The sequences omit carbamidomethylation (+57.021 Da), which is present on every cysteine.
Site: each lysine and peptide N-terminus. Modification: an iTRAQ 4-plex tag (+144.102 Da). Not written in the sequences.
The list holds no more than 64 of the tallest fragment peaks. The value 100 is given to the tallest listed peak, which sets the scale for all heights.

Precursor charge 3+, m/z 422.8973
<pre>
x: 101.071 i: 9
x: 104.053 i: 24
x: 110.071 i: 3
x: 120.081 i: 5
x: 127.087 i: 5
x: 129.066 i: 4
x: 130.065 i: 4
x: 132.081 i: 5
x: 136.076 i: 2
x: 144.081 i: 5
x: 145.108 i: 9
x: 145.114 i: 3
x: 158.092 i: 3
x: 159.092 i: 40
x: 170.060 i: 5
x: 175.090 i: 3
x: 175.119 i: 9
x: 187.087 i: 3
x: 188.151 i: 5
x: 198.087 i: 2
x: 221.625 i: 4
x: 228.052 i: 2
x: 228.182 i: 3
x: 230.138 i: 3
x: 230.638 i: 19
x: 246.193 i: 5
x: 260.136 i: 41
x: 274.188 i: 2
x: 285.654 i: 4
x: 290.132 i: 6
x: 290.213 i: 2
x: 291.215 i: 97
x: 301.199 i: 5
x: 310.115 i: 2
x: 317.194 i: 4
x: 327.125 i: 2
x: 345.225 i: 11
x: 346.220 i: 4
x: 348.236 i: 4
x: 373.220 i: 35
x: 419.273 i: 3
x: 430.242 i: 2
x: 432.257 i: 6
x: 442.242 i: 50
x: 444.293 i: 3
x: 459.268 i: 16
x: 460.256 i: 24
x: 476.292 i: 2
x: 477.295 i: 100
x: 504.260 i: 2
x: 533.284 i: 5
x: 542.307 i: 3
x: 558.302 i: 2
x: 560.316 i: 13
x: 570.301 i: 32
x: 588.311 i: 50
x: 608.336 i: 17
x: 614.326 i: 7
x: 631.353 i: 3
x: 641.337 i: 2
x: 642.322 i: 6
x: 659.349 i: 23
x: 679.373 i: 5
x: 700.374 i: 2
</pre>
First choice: DLSQAMWK
Probability correct: 0.99
Lower-ranked matches: n/a
Mods: only the fixed ones
Chemical formula: C51[13C]6H91N13[15N]2O15S
Theoretical neutral mass: 1265.6682 Da
Error: +1.5 ppm
Explained intensity: 79%
Cleavages seen: 7 of 7
Source protein: Unconventional myosin-Ib (Myo1b, P46735)
Position in protein: 537-544
Organism: Mus musculus
Neutral mass: 1265.670 Da
Order taken from the database: none
Identified fragments:
- y2+, 477.295
- y1+, 291.215
- b4+, 588.311
- b3-H2O+, 442.242
- b1+, 260.136
- immonium W, 159.092
- b2+, 373.220
- b4-H2O+, 570.301
- immonium M, 104.053
- b3+, 460.256
- b5+, 659.349
- y2-NH3++, 230.638
- y3+, 608.336
- a4+, 560.316
- a2+, 345.225
- intact tag, 145.108
- immonium Q, 101.071
- a3+, 432.257
- b5-NH3+, 642.322
- y4+, 679.373
- a5+, 631.353
- y1-NH3+, 274.188
- b5-H2O+, 641.337

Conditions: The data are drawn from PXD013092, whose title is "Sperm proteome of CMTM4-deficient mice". The sample was prepared from Mus musculus. Sample details: material: sperm; itraq mix: Cmtm4 knockout and wild type. The enzyme used for digestion was trypsin. The instrument was Q Exactive.